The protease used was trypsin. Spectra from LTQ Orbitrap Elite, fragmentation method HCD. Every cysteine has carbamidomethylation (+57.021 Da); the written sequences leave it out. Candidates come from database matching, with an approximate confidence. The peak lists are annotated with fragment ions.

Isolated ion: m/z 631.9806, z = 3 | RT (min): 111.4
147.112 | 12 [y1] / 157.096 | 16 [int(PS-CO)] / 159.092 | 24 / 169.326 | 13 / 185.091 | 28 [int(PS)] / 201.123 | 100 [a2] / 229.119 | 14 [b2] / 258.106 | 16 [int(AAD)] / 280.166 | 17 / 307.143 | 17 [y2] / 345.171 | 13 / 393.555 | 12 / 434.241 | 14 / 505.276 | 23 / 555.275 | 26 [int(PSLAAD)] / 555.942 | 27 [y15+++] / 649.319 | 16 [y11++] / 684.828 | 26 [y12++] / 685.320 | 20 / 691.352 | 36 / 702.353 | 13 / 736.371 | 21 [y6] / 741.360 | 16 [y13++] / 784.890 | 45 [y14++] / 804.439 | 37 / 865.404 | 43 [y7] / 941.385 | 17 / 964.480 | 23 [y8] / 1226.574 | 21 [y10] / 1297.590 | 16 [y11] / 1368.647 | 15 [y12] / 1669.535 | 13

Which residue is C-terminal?
The residue is lysine (K).

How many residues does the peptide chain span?
17 amino acid residues.

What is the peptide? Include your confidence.
DLPSLAADFVESKDVCK (confident)